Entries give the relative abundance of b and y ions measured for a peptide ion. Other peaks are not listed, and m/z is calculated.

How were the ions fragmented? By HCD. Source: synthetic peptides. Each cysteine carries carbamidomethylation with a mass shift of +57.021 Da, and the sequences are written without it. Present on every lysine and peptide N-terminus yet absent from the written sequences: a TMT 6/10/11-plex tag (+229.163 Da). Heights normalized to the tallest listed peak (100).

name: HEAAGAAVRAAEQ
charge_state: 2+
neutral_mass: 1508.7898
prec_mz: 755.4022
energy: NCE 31
mz_values: [1143.575,1014.533,943.496,936.510,872.458,837.442,815.437,766.405,695.367,682.368,673.363,638.346,617.846,582.328,567.309,546.809,496.272,419.224,383.706,367.229,147.076]
intensity_values: [52,49,25,10,24,16,7,12,8,100,8,19,14,7,22,23,46,12,6,50,11]
ion: ["y12","y11","y10","b8","y9","b7","y8","b6","b5","b12^2+","y6","b4","b11^2+","b10^2+","b3","b9^2+","b2","b7^2+","b6^2+","b1","y1"]

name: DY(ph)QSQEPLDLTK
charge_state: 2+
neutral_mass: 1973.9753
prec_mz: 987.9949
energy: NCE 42
mz_values: [1385.582,1270.555,1060.419,1044.614,931.376,915.571,818.518,803.317,716.285,705.434,590.407,588.227,477.323,376.276,345.197]
intensity_values: [13,4,44,10,39,68,8,18,43,34,94,36,62,89,100]
ion: ["b9","b8","b6","y7","b5","y6","y5","b4","b3","y4","y3","b2","y2","y1","b1"]

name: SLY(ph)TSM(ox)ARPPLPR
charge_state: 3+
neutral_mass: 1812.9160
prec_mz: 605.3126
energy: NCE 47
mz_values: [861.396,774.364,673.316,618.288,579.361,482.309,430.286,403.753,385.256,368.235,317.202,290.184,272.172,241.658,175.119]
intensity_values: [4,7,20,2,100,34,52,15,5,8,39,16,37,2,49]
ion: ["b5","b4","b3","b8^2+","y5","y4","b2","y7^2+","y3","y6^2+","b1","y5^2+","y2","y4^2+","y1"]

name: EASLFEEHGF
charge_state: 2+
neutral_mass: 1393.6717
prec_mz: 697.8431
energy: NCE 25
mz_values: [1035.520,906.477,777.434,765.320,630.366,618.252,615.304,586.793,517.282,489.209,430.250,360.167,359.213,223.108,166.086]
intensity_values: [47,26,19,3,26,7,40,63,9,28,6,100,11,4,2]
ion: ["b7","b6","b5","y6","b4","y5","b9^2+","b8^2+","b3","y4","b2","y3","b1","y2","y1"]

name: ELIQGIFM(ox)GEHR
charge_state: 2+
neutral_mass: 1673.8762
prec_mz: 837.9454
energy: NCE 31
mz_values: [1500.772,1363.713,1316.678,1203.594,1177.649,1090.510,1030.613,962.451,883.545,770.461,750.890,713.440,645.277,585.381,498.242,472.297,359.213,312.178,175.119]
intensity_values: [17,23,17,16,8,30,17,26,38,26,4,49,4,77,13,74,78,100,92]
ion: ["b11","b10","y11","y10","b8","y9","b7","y8","b6","b5","b11^2+","b4","y5","b3","y4","b2","b1","y2","y1"]

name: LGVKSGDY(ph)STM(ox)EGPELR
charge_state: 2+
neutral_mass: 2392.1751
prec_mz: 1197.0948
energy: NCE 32
mz_values: [1822.870,1537.588,1450.556,1445.744,1278.507,1115.682,1110.039,1053.497,1025.971,1000.656,948.445,947.926,943.634,911.939,856.602,847.398,700.362,571.320,514.298,499.344,400.276,343.254,288.203,175.119]
intensity_values: [10,13,7,6,24,76,12,9,19,5,11,5,17,5,44,5,13,100,20,22,11,29,56,48]
ion: ["b12","y13","y12","b9","y10","b7","b16^2+","b15^2+","y16^2+","b6","y8","y14^2+","b5","b12^2+","b4","y7","y6","y5","y4","b3","b2","b1","y2","y1"]

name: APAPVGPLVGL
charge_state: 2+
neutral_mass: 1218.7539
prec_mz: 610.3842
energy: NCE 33
mz_values: [1031.645,932.577,722.440,665.418,566.350,555.350,498.329,469.297,301.207,288.192,189.123,132.102]
intensity_values: [1,23,100,38,1,2,4,20,6,6,6,3]
ion: ["b9","b8","b6","b5","b4","y6","y5","b3","b1","y3","y2","y1"]

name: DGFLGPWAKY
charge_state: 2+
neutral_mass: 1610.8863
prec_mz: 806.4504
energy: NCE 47
mz_values: [1073.562,1063.614,1002.525,950.530,893.508,816.445,796.456,719.393,662.371,610.376,549.287,539.339,402.219,345.197]
intensity_values: [3,3,6,10,11,6,6,45,36,25,100,23,70,61]
ion: ["b8","y7","b7","y6","y5","b6","y4","b5","b4","y3","b3","y2","b2","b1"]

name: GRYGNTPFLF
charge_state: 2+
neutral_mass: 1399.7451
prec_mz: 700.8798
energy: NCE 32
mz_values: [1235.673,1122.589,878.468,777.421,624.339,618.340,606.356,561.798,523.292,488.264,443.293,439.738,426.239,389.214,287.192,279.170,166.086]
intensity_values: [3,22,14,6,2,72,1,100,10,16,3,14,7,5,1,14,8]
ion: ["b9","b8","b6","b5","y5","b9^2+","b3","b8^2+","y4","b7^2+","b2","b6^2+","y3","b5^2+","b1","y2","y1"]

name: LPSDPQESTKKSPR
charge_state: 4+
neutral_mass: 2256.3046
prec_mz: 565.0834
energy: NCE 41
mz_values: [958.036,909.510,865.994,808.480,759.954,739.419,695.925,695.072,642.366,639.026,631.403,587.887,539.323,537.363,527.339,506.972,464.285,440.307,421.271,359.204,358.734,343.254,272.172,175.119]
intensity_values: [3,3,2,19,12,1,17,1,78,8,11,2,100,1,7,3,2,1,8,3,1,51,4,5]
ion: ["y13^2+","y12^2+","y11^2+","y10^2+","y9^2+","b5","y8^2+","b13^3+","b4","y13^3+","y7^2+","y6^2+","y10^3+","y5^2+","b3","y9^3+","y8^3+","b2","y7^3+","y3","y4^2+","b1","y2","y1"]

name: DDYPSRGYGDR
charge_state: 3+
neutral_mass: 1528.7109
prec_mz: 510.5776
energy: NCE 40
mz_values: [807.372,720.340,678.307,623.287,620.793,593.268,592.283,567.252,535.754,510.231,482.240,460.224,454.223,405.696,362.180,347.167,345.197,290.146,284.130,175.119]
intensity_values: [3,1,18,33,4,13,1,26,74,7,5,100,10,2,1,7,16,1,1,56]
ion: ["b5","b4","b10^2+","b3","b9^2+","y10^2+","b8^2+","y5","y9^2+","y4","b6^2+","b2","y8^2+","y7^2+","y6^2+","y3","b1","y2","y5^2+","y1"]